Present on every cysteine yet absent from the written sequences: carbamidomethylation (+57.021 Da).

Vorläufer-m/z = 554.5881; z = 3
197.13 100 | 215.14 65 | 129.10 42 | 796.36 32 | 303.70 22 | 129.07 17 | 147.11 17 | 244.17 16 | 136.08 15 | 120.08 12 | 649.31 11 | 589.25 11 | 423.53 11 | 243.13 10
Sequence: EIELEDHFENMGAK
Confidence: 90%
Modifications: none; Theoretical neutral mass: 1660.7403 Da; Intensity explained: 54%; Cleavages seen: 4 of 13; Source protein: Chaperonin GroEL (groEL, Q8CWW6); Taxon: Streptococcus mutans
Matched peaks: 120.08 = imm F; 129.07 = int(GA); 129.10 = y1-H2O; 147.11 = y1; 215.14 = a2; 243.13 = b2; 589.25 = y10++; 796.36 = y7

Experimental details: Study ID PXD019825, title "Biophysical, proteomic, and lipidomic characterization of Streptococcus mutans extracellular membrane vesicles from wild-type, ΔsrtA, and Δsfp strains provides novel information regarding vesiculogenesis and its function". The sample derives from Streptococcus mutans serotype C. The sample: material: cytoplasmic membrane; medium: Terleckyj defined medium; genotype: sfp deletion. Proteins were subjected to digestion with trypsin. The data come from Q Exactive HF.